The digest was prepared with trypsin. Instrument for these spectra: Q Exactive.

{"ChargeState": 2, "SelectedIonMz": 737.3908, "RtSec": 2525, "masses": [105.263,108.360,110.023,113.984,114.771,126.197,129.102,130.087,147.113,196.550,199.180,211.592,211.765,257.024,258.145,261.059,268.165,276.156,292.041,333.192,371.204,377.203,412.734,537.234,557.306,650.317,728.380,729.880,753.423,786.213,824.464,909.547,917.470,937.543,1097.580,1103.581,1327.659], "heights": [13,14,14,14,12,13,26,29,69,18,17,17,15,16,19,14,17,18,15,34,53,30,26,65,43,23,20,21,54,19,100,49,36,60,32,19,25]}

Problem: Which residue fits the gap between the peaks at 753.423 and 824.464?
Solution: The gap is 71.041, which matches alanine (A), residue mass 71.037.

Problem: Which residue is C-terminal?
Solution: Residue: lysine (K).

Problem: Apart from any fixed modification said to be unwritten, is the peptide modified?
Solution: Yes, record carbamidomethylation on C10.

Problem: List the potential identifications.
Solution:
1. RVDSVPVAIC[Carbamidomethyl]TEK: 0.99

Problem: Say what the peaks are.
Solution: 147.113 (y1), 276.156 (y2), 377.203 (y3), 537.234 (y4), 650.317 (y5), 917.470 (y8), 1103.581 (y10), 371.204 (b3), 557.306 (b5), 753.423 (b7), 824.464 (b8), 412.734 (b8++), 937.543 (b9), 1097.580 (b10), 1327.659 (b12), 129.102 (y1-H2O), 130.087 (y1-NH3), 258.145 (y2-H2O), 909.547 (a9), 728.380 (parent-H2O++), 268.165 (internal PVA)

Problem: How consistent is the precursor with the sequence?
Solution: Calc. m/z 737.3901, error +0.9 ppm.

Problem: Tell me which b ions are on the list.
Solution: b3, b5, b7, b8, b9, b10 and b12.

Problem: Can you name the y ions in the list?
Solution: y1, y2, y3, y4, y5, y8 and y10.